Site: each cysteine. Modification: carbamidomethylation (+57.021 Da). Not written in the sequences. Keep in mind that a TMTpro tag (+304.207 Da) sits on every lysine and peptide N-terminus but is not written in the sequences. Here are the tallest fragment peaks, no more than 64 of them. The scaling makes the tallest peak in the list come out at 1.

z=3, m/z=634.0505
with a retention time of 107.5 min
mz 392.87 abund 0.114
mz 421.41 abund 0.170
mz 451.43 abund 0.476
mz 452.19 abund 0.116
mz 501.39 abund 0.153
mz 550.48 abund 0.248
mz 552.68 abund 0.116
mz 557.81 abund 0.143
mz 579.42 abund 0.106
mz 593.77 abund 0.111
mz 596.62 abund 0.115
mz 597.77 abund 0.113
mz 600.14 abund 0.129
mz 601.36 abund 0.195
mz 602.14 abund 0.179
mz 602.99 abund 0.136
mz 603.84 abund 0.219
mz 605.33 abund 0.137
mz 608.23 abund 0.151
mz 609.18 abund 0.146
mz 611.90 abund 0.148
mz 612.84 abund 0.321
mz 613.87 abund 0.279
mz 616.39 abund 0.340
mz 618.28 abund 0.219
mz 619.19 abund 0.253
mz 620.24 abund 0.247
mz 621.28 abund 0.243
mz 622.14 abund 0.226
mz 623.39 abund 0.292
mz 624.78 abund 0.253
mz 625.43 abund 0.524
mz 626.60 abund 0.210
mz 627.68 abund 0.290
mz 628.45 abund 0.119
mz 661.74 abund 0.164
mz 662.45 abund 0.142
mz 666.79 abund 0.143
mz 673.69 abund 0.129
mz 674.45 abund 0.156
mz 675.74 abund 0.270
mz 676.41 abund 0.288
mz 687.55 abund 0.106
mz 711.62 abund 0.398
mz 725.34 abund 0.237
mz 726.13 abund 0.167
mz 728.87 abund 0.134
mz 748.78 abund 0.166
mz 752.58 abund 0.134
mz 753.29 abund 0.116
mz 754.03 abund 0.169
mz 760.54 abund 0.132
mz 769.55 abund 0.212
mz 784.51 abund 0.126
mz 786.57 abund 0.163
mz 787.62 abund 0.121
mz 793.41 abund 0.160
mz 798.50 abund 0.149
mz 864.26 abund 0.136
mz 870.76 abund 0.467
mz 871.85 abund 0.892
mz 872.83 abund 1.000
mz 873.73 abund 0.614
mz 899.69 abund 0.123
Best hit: PTVALLCGPHVK
Probability correct: 99%
Elemental formula: C74[13C]14H148N18[15N]4O21S; Calculated mass: 1899.1261 Da; Precursor error: +1.9 ppm; Explained intensity: 11%; Protein match: Enhancer of mRNA-decapping protein 3 (EDC3, Q96F86); Protein positions: 335-346; Taxon: Homo sapiens; Stretches of unproven order: P1-L5, C7-G8
Peaks accounted for:
ion	m/z
y1	451.43
y6(2+)	501.39
y2	550.48
y7(2+)	557.81
y3	687.55
y4	784.51
b5	786.57
b6	899.69

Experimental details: The sample was prepared from Homo sapiens. Biotin labeling (500 µM, 1 h), streptavidin pulldown, on-bead trypsin digestion, TMT10plex labeling, high-pH reversed-phase fractionation into 8 fractions; nano-LC C18 on Orbitrap Fusion with multinotch SPS-MS3; Proteome Discoverer 2.4. The sample: strain: HEK293A; material: cells; extract: streptavidin pulldown of biotinylated proteins; multiplexed conditions: Galphaq(Q209L)-TurboID, Galphaq(wild type)-TurboID, TurboID-CaaX control. The proteins had been digested by trypsin. The peptide ions were fragmented by CID; the mass spectrometer was Orbitrap Fusion. Fragment tolerance: 0.5 m/z.